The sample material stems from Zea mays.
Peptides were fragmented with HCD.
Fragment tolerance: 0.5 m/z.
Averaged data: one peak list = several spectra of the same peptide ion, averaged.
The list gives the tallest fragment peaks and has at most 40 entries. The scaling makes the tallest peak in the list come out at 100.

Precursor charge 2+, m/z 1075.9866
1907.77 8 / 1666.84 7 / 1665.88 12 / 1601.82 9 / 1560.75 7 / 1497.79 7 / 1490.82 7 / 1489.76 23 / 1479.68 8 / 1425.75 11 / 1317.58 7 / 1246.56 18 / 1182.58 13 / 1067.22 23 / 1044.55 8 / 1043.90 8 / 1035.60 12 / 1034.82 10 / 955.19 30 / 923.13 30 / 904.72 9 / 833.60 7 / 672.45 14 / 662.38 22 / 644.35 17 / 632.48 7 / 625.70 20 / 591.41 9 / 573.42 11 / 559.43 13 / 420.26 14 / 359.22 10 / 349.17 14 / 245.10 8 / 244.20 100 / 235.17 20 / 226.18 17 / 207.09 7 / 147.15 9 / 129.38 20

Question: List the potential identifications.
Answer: ELPHNAPDNM[Oxidation]QTDIAEDPK 99%

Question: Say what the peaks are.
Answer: 147.15 is y1 | 226.18 is y2-18 | 244.20 is y2 | 359.22 is y3 | 559.43 is y5 | 573.42 is b5-18 or y10-18(2+) | 591.41 is b5 | 632.48 is b11(2+) | 644.35 is b6-18 | 662.38 is b6 | 672.45 is y6 | 955.19 is y17(2+) | 1067.22 is precursor-18(2+) | 1246.56 is b11-17 | 1479.68 is b13 | 1489.76 is y13 | 1490.82 is y13+i | 1560.75 is y14 | 1907.77 is b17

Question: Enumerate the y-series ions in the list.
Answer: y1, y2, y3, y5, y6, y13, y14 and y17.